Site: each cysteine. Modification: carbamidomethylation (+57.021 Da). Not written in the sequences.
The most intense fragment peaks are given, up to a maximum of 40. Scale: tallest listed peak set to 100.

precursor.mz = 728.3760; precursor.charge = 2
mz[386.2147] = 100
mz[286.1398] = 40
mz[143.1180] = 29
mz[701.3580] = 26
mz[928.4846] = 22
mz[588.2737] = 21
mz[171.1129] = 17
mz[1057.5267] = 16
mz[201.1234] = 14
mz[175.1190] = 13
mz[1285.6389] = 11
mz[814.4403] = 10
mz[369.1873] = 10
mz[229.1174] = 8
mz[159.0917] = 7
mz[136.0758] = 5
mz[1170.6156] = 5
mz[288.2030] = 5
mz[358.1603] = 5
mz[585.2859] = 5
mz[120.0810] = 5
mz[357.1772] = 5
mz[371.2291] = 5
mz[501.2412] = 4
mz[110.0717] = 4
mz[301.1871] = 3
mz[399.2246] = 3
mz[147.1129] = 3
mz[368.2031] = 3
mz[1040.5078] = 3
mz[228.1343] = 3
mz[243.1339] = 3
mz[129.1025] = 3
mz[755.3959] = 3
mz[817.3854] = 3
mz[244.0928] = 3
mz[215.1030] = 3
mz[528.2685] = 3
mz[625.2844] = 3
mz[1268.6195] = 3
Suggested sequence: AVDLENLISDPNR [near certain]
Mods: none
Elemental formula: C61H102N18O23
Precursor error: +0.6 ppm
Share of listed intensity explained: 90%
Cleavages seen: 10 of 12
Observed mass: 1454.737 Da
Marked peaks:
mz[386.2147] = 100 y3
mz[286.1398] = 40 b3
mz[143.1180] = 29 a2
mz[701.3580] = 26 y6
mz[928.4846] = 22 y8
mz[588.2737] = 21 y5
mz[171.1129] = 17 b2
mz[1057.5267] = 16 y9
mz[201.1234] = 14 internal IS
mz[175.1190] = 13 y1
mz[1285.6389] = 11 y11
mz[814.4403] = 10 y7
mz[369.1873] = 10 y3-NH3
mz[229.1174] = 8 internal DL
mz[159.0917] = 7 unknown
mz[136.0758] = 5 unknown
mz[1170.6156] = 5 y10
mz[288.2030] = 5 unknown
mz[358.1603] = 5 internal DLE
mz[585.2859] = 5 unknown
mz[120.0810] = 5 unknown
mz[357.1772] = 5 internal LEN
mz[371.2291] = 5 a4
mz[501.2412] = 4 y4
mz[110.0717] = 4 unknown
mz[301.1871] = 3 unknown
mz[399.2246] = 3 b4
mz[147.1129] = 3 unknown
mz[368.2031] = 3 y3-H2O
mz[1040.5078] = 3 y9-NH3
mz[228.1343] = 3 internal NL
mz[243.1339] = 3 internal LE
mz[129.1025] = 3 unknown
mz[755.3959] = 3 b7
mz[817.3854] = 3 unknown
mz[244.0928] = 3 internal EN
mz[215.1030] = 3 internal VD
mz[528.2685] = 3 b5
mz[625.2844] = 3 b6-NH3
mz[1268.6195] = 3 y11-NH3

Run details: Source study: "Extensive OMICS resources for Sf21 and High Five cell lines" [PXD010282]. Species listed for the study: Spodoptera frugiperda and Trichoplusia ni. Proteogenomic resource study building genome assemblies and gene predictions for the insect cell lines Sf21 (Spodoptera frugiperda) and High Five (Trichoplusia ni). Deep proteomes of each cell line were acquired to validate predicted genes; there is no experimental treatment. Sample details: strain: Sf21; material: cells; extract: tryptic peptides, high pH reversed-phase prefractionated; method: MaxQuant Andromeda peak list, HCD FTMS. The sample was digested using trypsin. The peak lists were processed by MaxQuant, which moves fragments of known charge to their 1+ m/z.